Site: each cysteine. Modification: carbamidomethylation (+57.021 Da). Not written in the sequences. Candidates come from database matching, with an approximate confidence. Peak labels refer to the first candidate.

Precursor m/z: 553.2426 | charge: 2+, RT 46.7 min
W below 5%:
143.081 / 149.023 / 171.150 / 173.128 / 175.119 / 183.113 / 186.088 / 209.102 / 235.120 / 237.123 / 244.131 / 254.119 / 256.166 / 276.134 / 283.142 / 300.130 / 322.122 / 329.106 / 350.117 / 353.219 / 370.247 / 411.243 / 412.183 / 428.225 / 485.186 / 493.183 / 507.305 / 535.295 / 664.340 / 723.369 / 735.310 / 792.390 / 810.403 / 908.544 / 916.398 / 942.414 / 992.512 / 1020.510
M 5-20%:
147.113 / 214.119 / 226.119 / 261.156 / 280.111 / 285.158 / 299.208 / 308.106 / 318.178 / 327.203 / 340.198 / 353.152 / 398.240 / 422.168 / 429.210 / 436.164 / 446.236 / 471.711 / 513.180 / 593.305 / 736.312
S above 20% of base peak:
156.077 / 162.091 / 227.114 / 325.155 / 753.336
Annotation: 147.11 (y1), 261.16 (y2), 318.18 (y3), 446.24 (y4), 593.31 (y5), 753.34 (y6), 916.40 (y7), 353.15 (b2), 513.18 (b3), 244.13 (y2-NH3), 428.23 (y4-H2O), 429.21 (y4-NH3), 736.31 (y6-NH3), 162.09 (a1), 325.16 (a2), 485.19 (a3), 186.09 (int QG), 276.13 (int FQ), 280.11 (int CF-CO), 300.13 (int QGN), 308.11 (int CF), 436.16 (int CFQ)
Assignment: (+26.02)-YYCFQGNK, probability 70%; else something unlisted, probability 30%
Precursor neutral mass: 1104.471 Da

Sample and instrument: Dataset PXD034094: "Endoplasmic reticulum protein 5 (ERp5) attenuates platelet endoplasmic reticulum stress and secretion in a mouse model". Organism: Mus musculus. Sample details: genotype: wild type; material: platelet releasate; treatment: thrombin 0.5 U/ml; time: 5 min; sex: male. Digested with trypsin. Setup: Q Exactive HF, HCD.